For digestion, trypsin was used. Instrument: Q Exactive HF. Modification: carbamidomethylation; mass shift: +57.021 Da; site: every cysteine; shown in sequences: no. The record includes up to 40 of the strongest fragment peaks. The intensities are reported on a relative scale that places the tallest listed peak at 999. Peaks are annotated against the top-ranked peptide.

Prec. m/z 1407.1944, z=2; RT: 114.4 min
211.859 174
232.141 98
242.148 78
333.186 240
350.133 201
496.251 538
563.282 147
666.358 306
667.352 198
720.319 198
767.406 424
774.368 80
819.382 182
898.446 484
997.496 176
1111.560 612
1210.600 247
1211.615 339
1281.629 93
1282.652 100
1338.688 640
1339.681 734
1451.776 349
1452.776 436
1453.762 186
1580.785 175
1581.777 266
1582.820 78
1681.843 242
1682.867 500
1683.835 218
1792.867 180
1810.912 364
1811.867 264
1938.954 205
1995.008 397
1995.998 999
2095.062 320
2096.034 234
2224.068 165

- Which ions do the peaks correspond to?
  y2 +GR (232.14), y3 +T (333.19), y4 +Y (496.25), y6 +GI (666.36), y7 +T (767.41), y8 +M (898.45), y9 +V (997.50), y10 +N (1111.56), y13 +GAV (1338.69), y14 +L (1451.78), y15 +E (1580.79), y16 +T (1681.84), y19 +GQQ (1995.01), b3 +AGL (242.15), b7 (720.32), b8 +V (819.38), y17-NH3 (1792.87), int EGY (350.13), y13 isotope (1339.68), y14 isotope (1452.78), y15 isotope (1581.78)

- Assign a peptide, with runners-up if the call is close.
  #1 AGLEGYEVGQQTELGAVNVMTGIYTGR (prob. 99%)

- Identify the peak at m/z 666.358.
  The ion observed at m/z 666.358 is y6. It represents the last 6 residues (GIYTGR), charge 1+.

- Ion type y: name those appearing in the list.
  y2, y3, y4, y6, y7, y8, y9, y10, y13, y14, y15, y16 and y19.